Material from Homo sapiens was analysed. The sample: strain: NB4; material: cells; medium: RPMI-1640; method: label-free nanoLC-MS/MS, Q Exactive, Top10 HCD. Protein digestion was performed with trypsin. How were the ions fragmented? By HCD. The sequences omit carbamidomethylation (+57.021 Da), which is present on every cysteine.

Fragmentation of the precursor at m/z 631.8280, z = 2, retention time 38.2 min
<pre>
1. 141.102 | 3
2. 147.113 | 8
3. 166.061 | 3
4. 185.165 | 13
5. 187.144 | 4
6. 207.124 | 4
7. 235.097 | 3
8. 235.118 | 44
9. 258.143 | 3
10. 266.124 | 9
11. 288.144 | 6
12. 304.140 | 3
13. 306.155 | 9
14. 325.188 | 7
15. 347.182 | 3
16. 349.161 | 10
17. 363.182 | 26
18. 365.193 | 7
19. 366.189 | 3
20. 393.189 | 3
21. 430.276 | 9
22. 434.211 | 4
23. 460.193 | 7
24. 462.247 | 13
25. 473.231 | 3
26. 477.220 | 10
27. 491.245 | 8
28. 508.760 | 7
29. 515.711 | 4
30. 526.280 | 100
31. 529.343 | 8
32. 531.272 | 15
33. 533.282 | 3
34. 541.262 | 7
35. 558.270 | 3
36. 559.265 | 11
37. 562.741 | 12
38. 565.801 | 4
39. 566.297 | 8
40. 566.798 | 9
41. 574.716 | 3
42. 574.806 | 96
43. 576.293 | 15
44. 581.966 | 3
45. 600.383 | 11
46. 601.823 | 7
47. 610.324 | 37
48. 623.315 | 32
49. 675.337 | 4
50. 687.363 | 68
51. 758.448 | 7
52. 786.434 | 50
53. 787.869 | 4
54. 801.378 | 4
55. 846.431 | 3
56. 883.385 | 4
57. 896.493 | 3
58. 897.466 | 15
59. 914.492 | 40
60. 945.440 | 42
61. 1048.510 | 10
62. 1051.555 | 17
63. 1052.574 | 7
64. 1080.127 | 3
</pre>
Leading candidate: (carb)-APHQVPVQSEK [almost certain]
Bond coverage: 7 of 10
From protein: Pre-mRNA cleavage complex 2 protein Pcf11 (PCF11, O94913)
Protein positions: 268-278
Organism: Homo sapiens
Neutral mass: 1261.641 Da
Stretches of unproven order: P6-V7, Q8-E10
Annotation:
147.113 → y(1)
207.124 → PH-CO internal
235.118 → PH internal
258.143 → y(2)-H2O
266.124 → HQ internal
325.188 → QVP internal
349.161 → b(3)
365.193 → HQV internal
460.193 → b(4)-NH3
462.247 → PHQV internal
473.231 → y(4)-H2O
477.220 → b(4)
491.245 → y(4)
526.280 → y(9)(2+)
541.262 → PVQSE internal
559.265 → b(5)-NH3
565.801 → y(10)-H2O(2+)
566.297 → y(10)-NH3(2+)
566.798 → y(10)-NH3(2+) iso1
574.806 → y(10)(2+)
576.293 → b(5)
623.315 → p-NH3(2+)
687.363 → y(6)
786.434 → y(7)
897.466 → y(8)-NH3
914.492 → y(8)
1051.555 → y(9)